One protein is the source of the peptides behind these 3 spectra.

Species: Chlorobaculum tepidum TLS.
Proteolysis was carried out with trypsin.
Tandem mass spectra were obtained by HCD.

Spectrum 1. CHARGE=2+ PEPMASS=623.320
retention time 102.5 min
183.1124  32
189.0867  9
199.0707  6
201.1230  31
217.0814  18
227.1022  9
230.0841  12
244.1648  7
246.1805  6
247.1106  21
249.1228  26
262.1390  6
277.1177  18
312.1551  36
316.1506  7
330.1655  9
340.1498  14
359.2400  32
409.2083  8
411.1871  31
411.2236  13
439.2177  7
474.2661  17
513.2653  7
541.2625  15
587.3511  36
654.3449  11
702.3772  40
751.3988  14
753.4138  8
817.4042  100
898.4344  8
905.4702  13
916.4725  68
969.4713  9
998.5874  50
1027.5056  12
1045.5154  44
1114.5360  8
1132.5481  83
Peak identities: 359.2400 = y3 +ALR, 474.2661 = y4 +D, 587.3511 = y5 +L, 702.3772 = y6 +D, 817.4042 = y7 +D, 409.2083 = y7++, 916.4725 = y8 +V, 1045.5154 = y9 +E, 1132.5481 = y10 +S, 201.1230 = b2 +IS, 330.1655 = b3 +E, 1027.5056 = y9-H2O, 1114.5360 = y10-H2O, 183.1124 = b2-H2O, 312.1551 = b3-H2O, 411.2236 = b4-H2O, 189.0867 = int(SE-CO), 199.0707 = int(SE-H2O), 217.0814 = int(SE), 316.1506 = int(SEV)
Peptide call: ISEVDDLDALR 0.99

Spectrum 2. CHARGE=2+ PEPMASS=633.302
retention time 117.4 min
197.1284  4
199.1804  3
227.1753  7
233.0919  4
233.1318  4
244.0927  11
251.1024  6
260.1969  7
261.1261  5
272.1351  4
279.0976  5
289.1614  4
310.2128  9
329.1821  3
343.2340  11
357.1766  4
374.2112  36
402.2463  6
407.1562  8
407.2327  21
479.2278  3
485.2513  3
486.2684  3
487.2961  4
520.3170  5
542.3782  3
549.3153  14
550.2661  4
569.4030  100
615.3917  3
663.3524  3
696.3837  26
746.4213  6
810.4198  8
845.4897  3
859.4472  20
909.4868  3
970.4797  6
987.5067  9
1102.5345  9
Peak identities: 289.1614 = y2 +NR, 402.2463 = y3 +I, 549.3153 = y4 +F, 696.3837 = y5 +F, 859.4472 = y6 +Y, 987.5067 = y7 +Q, 1102.5345 = y8 +D, 279.0976 = b2 +YD, 407.1562 = b3 +Q, 272.1351 = y2-NH3, 970.4797 = y7-NH3, 251.1024 = a2
Peptide call: YDQYFFINR 0.99
Likely co-fragmented peptide: GADLVFIAAGM(+15.99)GK, charge 2, m/z 633.33; its peaks: 244.0927 = b3, 357.1766 = b4, 479.2278 = y5, 550.2661 = y6, 663.3524 = y7, 810.4198 = y8, 909.4868 = y9

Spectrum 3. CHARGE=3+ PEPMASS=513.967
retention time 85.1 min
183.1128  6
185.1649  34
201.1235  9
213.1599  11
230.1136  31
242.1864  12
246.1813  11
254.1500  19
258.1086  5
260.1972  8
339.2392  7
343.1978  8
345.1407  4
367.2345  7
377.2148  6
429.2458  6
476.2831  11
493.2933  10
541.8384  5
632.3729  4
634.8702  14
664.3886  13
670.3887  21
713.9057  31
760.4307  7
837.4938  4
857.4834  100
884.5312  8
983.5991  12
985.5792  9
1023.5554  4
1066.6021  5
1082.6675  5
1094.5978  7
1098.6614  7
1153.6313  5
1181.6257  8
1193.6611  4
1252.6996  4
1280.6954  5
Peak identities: 246.1813 = y2 +VK, 884.5312 = y8, 983.5991 = y9 +V, 1082.6675 = y10 +V, 541.8384 = y10++, 634.8702 = y12++ +GE, 670.3887 = y13++ +A, 713.9057 = y14++ +S, 201.1235 = b2 +IS, 183.1128 = b2-H2O, 254.1500 = b3-H2O, 258.1086 = int(AGE), 345.1407 = int(SAGE)
Peptide call: ISAGEVVQRPASVVK 0.99
Likely co-fragmented peptide: IVTQLKPGAGVVTTR, charge 3, m/z 513.98; its peaks: 213.1599 = b2, 377.2148 = y3, 476.2831 = y4, 632.3729 = y6, 760.4307 = y8, 857.4834 = y9, 985.5792 = y10, 1098.6614 = y11

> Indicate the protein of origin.
DNA mismatch repair protein MutL (mutL, Q8KAX3).

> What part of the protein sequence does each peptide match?
ISAGEVVQRPASVVK (15-29), ISEVDDLDALR (81-91), YDQYFFINR (247-255).

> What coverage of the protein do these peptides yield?
Coverage = 35/624 residues = 6%.